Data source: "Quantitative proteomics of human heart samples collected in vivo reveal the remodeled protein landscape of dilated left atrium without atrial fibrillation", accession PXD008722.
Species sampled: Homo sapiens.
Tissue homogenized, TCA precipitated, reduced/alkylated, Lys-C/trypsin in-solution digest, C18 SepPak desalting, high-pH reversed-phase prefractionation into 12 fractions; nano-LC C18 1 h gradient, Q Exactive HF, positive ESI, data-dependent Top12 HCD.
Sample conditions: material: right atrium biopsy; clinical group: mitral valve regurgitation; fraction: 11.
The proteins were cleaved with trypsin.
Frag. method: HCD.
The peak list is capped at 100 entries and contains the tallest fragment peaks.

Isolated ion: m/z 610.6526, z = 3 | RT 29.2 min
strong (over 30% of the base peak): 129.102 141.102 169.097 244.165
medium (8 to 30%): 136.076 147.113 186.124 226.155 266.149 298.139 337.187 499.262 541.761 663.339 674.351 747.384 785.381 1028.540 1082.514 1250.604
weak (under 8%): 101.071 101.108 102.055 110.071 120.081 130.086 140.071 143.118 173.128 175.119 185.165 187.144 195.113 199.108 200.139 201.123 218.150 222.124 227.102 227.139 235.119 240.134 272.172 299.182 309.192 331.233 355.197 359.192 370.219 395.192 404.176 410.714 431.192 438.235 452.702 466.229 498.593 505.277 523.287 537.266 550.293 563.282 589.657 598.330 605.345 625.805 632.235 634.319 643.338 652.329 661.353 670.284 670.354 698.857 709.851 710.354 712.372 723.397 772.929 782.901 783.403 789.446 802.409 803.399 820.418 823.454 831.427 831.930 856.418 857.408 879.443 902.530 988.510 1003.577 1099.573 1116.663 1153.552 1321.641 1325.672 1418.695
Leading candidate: PAPAPAPEAPKEPAFDPK (prob. 0.99)
Modifications: none | Formula: C85H128N20O25 | Error: +0.0 ppm | Share of listed intensity explained: 70% | Bond coverage: 12 of 17 | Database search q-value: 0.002 | Protein: Myosin light chain 4 (MYL4, P12829) | Precursor neutral mass: 1828.936 Da | Residues whose order the peaks leave open: P1-A2, P7-E8, P10-K11, P13-F15
Annotation: 101.108 imm K, 102.055 imm E, 120.081 imm F, 129.102 y1-18, 130.086 y1-17, 141.102 a2, 147.113 y1, 169.097 b2, 199.108 internal-PE-28, 226.155 y2-18, 227.102 internal-PE, 227.139 y2-17, 240.134 internal-APA, 244.165 y2, 266.149 b3, 298.139 internal-APE, 309.192 a4, 337.187 b4, 355.197 internal-PKE, 359.192 y3, 395.192 internal-PAPE, 431.192 internal-PAFD, 466.229 internal-PAPEA, 505.277 b6, 523.287 internal-PEAPK, 550.293 y10(2+), 563.282 internal-PAPAPE, 652.329 internal-PEAPKE, 663.339 y12(2+), 670.354 internal-PKEPAF, 674.351 y6, 698.857 y13(2+), 747.384 y14(2+), 782.901 y15(2+), 783.403 y15(2+) M+1, 785.381 y7-18, 802.409 b9, 803.399 y7, 831.427 y16(2+), 831.930 y16(2+) M+1, 1028.540 y9, 1099.573 y10, 1325.672 y12